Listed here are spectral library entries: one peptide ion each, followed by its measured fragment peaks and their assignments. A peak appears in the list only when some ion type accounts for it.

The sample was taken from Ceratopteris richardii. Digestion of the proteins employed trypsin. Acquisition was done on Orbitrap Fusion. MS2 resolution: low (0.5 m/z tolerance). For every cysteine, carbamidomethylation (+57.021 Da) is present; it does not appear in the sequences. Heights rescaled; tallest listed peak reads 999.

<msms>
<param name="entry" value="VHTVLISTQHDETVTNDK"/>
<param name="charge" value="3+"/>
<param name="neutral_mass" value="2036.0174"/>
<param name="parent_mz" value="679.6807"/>
<msms>
  <ion mz="237.1" intensity="247" ion="b2+"/>
  <ion mz="394.7" intensity="82" ion="y7-H2O++"/>
  <ion mz="477.2" intensity="96" ion="y4+"/>
  <ion mz="644.3" intensity="164" ion="y11++"/>
  <ion mz="645.3" intensity="214" ion="b6-H2O+"/>
  <ion mz="646.8" intensity="599" ion="y17+++"/>
  <ion mz="663.5" intensity="131" ion="b6+"/>
  <ion mz="744.6" intensity="119" ion="y13++"/>
  <ion mz="750.5" intensity="83" ion="b7+"/>
  <ion mz="806.4" intensity="109" ion="y7+"/>
  <ion mz="831.5" intensity="105" ion="b15++"/>
  <ion mz="850.6" intensity="530" ion="y15++"/>
  <ion mz="901.2" intensity="999" ion="y16++"/>
  <ion mz="921.4" intensity="118" ion="y8+"/>
</msms>
</msms>
Confidence: 0.99